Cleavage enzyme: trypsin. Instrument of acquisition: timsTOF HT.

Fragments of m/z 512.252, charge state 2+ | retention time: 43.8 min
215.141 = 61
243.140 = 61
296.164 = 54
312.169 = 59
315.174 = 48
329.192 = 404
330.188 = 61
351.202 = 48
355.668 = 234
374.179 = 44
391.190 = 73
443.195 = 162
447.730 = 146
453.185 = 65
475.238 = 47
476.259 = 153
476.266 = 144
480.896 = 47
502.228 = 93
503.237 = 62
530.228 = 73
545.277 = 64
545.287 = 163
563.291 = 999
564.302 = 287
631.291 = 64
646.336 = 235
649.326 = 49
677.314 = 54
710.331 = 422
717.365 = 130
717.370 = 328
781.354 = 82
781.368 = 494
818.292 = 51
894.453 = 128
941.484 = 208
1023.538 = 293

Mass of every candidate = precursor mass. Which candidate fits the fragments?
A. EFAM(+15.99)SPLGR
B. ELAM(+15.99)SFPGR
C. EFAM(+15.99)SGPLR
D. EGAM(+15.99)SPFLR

B (ELAM(+15.99)SFPGR). The matched b and y ions number 2 for A, 9 for B, 2 for C and 2 for D.

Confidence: 99%
Peak labels: 329.192 is y(3), 476.259 is y(4), 563.291 is y(5), 710.331 is y(6), 355.668 is y(6)^2, 781.368 is y(7), 391.190 is y(7)^2, 894.453 is y(8), 447.730 is y(8)^2, 312.169 is y(3)-NH3, 545.287 is y(5)-H2O, 646.336 is y(6)-CH4SO, 717.370 is y(7)-CH4SO, 296.164 is b(3)-H2O, 443.195 is b(4)-H2O, 530.228 is b(5)-H2O, 215.141 is a(2), 503.237 is prec-H2O^2, 453.185 is internal AM(+15.99)SF